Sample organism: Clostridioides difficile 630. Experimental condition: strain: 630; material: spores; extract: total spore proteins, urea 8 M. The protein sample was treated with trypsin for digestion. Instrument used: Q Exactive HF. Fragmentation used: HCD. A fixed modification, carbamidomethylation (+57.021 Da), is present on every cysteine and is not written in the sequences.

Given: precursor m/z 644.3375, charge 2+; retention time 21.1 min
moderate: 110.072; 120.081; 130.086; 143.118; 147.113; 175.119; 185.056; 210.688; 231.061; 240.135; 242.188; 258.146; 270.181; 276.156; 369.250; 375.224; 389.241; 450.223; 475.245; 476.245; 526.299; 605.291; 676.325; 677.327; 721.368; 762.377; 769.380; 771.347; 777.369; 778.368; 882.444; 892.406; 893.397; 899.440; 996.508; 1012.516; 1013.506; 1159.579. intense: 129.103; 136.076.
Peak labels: 147.113 is y(1)+ | 276.156 is y(2)+ | 389.241 is y(3)+ | 526.299 is y(4)+ | 769.380 is y(6)+ | 996.508 is y(8)+ | 1159.579 is y(9)+ | 762.377 is b(6)+ | 899.440 is b(7)+ | 450.223 is b(7)++ | 1012.516 is b(8)+ | 129.103 is y(1)-H2O+ | 130.086 is y(1)-NH3+ | 258.146 is y(2)-H2O+ | 110.072 is H immonium | 136.076 is Y immonium
Interpretation: KYNLNEHIEK - near certain, 99%
PTMs: none | Elemental formula: C57H90N16O18 | Precursor mass error: -1.1 ppm | Taxon: Clostridioides difficile | Precursor neutral mass: 1286.660 Da